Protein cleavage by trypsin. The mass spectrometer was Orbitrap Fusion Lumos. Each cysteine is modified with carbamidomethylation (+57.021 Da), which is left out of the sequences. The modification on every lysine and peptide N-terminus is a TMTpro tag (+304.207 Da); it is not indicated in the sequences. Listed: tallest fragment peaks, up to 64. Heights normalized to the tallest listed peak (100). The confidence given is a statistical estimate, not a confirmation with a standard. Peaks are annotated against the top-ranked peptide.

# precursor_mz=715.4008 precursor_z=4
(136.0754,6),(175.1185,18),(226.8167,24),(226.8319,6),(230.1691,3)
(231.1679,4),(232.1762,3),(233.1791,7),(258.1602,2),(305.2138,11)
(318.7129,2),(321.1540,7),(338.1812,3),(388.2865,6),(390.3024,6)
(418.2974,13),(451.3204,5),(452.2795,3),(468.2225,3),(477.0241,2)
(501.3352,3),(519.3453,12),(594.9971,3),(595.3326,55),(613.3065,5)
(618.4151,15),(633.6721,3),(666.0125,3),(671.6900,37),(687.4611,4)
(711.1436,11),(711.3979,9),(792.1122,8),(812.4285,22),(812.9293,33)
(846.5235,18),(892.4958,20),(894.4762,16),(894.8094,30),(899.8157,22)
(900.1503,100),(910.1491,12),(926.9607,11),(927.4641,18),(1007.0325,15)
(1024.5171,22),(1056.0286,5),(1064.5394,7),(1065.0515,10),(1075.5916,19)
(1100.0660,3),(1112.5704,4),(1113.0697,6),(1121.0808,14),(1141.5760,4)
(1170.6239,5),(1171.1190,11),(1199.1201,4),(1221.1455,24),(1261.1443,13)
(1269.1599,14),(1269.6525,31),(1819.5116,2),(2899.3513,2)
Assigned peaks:
136.08	Imm-Y
175.12	y1
305.21	whole tag
321.15	y2-NH3
338.18	y2
390.30	a1
418.30	b1
468.22	y3-NH3
501.34	b2-H2O
519.35	b2
595.33	y13^3
613.31	y5
618.42	b3
633.67	y14^3
671.69	y15^3
711.14	precursor-NH3^4
711.40	precursor-NH3^4 isotope
792.11	b17^3
846.52	b5
892.50	y13^2
927.46	y8
1007.03	y15^2
1024.52	y9
1056.03	y16-NH3^2
1064.54	y16^2
1075.59	b7
1112.57	y17-NH3^2
1113.07	y17-NH3^2 isotope
1121.08	y17^2
1170.62	y18^2
1171.12	y18^2 isotope
1221.15	y19^2
Proposed peptides:
1) ITVLDNDGNRKPISNGAFYR (confidence 0.99)
Modified residues: only the fixed ones
Formula: C114[13C]14H206N32[15N]4O37
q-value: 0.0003
Neutral mass: 2857.574 Da